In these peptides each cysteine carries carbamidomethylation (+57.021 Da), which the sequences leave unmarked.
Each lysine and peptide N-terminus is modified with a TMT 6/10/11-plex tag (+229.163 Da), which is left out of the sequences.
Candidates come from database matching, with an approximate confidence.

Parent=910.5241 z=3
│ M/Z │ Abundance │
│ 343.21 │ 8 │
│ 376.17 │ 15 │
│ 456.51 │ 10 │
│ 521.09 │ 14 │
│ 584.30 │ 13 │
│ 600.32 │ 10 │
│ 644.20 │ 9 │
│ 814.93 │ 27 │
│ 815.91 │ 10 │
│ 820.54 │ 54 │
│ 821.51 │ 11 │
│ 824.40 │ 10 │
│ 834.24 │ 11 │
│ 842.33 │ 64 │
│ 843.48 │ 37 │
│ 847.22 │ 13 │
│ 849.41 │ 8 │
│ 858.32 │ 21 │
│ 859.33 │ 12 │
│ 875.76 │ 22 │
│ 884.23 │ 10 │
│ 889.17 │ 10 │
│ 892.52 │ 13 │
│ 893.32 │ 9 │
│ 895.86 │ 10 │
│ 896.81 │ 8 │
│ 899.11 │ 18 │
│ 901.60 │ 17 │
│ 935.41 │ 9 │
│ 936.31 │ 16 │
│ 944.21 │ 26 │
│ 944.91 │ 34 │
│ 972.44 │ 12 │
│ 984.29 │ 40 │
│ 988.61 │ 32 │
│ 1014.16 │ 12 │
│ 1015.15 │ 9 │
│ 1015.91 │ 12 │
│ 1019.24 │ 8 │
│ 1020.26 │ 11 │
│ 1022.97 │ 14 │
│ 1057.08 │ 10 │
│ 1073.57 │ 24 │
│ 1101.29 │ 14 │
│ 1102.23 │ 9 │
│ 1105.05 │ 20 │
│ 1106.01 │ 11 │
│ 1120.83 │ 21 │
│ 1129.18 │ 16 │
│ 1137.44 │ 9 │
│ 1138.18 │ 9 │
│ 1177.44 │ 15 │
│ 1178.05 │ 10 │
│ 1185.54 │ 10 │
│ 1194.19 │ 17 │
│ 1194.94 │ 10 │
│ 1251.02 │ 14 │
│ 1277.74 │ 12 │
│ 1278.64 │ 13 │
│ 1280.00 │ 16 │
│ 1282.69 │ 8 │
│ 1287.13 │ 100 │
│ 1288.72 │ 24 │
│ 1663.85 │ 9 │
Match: LLQTTNNSPMNSKPQQIK (0.99)
Formula: C110[13C]12H208N29[15N]3O35S
Precursor mass error: -0.3 ppm
Share of listed intensity explained: 44%
Bond coverage: 11 of 17
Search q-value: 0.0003
From protein: GTP-binding protein 1 (GTPBP1, O00178)
Position in protein: 573-590
Taxon: Homo sapiens
Measured neutral mass: 2728.550 Da
Order not fixed by the main ion series: P9-N11, S12-K13, P14-Q15, Q16-I17
Fragment annotation:
y1 376.17
y5 842.33
y7 1287.13
y10 2+ 814.93
y11 2+ 858.32
y13 2+ 972.44
y14 2+ 1022.97
y16 2+ 1137.44
y17 2+ 1194.19
b1 343.21
b3 584.30
b13 2+ 944.91
b15 2+ 1057.08
b17 2+ 1177.44
y5-H2O 824.40
y11-H2O 2+ 849.41
b13-H2O 2+ 935.41
b14-H2O 2+ 984.29
y15 2+ or a8 1073.57
y5 isotope 843.48

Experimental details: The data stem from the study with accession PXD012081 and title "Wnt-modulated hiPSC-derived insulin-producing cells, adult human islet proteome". The sample comes from Homo sapiens. Recorded for this sample: run type: fraction series; material: hiPSC-derived pancreatic endocrine cells and adult pancreatic islets (mixed in TMT pool); extract: basic pH reversed-phase peptide fraction. The protease used was trypsin. Measured on Orbitrap Fusion (CID). Fragment masses are of low resolution, good to about 0.5 m/z.